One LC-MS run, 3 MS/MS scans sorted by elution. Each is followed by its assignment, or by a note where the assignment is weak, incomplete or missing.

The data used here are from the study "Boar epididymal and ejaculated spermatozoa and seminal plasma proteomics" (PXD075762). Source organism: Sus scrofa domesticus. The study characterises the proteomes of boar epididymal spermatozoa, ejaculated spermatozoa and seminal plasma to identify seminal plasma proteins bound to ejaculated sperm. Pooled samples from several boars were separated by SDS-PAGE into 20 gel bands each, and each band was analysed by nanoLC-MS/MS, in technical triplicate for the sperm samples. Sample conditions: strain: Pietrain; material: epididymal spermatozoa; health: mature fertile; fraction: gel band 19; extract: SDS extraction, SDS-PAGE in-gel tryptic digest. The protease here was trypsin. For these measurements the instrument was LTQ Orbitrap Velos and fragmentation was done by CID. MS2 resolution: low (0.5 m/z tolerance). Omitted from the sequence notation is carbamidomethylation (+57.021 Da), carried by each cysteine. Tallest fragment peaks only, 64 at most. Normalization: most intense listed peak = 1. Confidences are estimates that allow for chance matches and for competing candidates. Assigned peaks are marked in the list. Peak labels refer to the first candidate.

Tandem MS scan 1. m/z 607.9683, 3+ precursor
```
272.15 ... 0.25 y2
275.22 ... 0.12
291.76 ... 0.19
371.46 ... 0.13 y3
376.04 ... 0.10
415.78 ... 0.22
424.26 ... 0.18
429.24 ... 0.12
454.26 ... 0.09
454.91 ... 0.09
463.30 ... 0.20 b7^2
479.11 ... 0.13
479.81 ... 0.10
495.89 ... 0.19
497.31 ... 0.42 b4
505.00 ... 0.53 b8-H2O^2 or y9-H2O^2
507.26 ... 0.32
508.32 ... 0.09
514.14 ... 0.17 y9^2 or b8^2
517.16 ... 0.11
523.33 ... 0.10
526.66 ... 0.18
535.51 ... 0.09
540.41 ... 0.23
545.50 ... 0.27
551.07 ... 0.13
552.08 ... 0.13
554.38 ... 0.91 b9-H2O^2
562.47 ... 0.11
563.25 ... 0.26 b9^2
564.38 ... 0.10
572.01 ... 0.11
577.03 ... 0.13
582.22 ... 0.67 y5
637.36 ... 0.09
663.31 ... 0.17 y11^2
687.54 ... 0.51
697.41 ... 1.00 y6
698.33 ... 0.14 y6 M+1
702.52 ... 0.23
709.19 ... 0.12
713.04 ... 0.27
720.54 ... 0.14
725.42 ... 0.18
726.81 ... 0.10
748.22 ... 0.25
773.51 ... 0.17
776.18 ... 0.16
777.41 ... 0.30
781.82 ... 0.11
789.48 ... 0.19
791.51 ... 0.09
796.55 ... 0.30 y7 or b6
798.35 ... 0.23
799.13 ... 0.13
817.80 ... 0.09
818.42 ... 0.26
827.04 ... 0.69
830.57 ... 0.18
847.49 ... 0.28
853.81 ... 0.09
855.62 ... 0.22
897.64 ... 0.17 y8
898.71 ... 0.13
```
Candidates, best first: {"RNPEPW(ox)ETVDPNVPR": "medium", "RNPEP(ox)WETVDPNVPR": "very low"}
The fragments leave the site open.
Precursor neutral mass: 1820.883 Da

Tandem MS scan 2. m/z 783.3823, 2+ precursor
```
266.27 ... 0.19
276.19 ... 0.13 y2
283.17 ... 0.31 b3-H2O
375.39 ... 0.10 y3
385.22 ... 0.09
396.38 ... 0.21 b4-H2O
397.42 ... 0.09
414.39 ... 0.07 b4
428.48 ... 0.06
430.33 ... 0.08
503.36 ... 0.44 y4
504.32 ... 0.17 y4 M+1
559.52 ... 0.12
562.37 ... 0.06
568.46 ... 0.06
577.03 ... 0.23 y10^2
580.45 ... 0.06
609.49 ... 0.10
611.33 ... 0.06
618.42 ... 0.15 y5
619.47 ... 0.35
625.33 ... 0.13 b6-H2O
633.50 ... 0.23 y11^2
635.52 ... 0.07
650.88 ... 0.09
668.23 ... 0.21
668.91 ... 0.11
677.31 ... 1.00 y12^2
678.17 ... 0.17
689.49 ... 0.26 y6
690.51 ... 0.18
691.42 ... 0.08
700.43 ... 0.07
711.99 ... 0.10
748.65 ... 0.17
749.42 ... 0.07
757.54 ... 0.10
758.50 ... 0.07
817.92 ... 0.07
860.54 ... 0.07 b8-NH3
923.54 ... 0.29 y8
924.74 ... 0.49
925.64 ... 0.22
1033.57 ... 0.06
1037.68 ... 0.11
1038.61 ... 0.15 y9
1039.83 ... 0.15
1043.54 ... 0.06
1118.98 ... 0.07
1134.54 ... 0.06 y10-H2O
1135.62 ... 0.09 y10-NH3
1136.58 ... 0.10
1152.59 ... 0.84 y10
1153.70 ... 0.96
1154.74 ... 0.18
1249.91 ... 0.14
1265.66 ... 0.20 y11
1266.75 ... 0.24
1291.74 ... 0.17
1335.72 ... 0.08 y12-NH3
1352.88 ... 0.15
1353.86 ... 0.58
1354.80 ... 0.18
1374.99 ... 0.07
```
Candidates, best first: {"NVSLNN(deam)FSADQVTR": "medium", "NVSLN(deam)NFSADQVTR": "very low"}
The fragments leave the site open.
Precursor neutral mass: 1564.750 Da

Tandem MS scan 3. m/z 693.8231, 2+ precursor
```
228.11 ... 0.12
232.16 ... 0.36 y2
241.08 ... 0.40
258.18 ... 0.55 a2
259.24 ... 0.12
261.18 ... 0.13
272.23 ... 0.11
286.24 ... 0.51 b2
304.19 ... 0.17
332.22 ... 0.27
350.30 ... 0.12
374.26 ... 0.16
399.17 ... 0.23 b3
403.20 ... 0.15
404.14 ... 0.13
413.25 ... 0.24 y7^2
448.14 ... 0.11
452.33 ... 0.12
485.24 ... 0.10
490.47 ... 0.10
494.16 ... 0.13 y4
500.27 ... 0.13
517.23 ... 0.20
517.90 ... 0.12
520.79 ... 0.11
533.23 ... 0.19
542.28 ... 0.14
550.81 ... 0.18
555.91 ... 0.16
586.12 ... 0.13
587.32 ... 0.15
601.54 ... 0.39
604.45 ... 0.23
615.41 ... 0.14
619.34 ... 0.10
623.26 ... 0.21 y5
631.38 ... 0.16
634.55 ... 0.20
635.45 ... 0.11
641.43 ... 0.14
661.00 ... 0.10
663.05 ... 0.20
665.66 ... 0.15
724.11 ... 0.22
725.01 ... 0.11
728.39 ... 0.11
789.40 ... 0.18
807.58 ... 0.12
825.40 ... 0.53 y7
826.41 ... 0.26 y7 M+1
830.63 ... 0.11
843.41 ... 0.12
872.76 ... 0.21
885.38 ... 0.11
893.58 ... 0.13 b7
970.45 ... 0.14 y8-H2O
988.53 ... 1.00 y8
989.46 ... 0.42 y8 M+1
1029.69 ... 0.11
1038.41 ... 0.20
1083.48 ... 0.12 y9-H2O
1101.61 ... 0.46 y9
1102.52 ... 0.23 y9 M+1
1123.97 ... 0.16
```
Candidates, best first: {"WVIYTTEM(ox)N(deam)GR": "high"}
Theoretical neutral mass: 1385.6286 Da | Precursor neutral mass: 1385.632 Da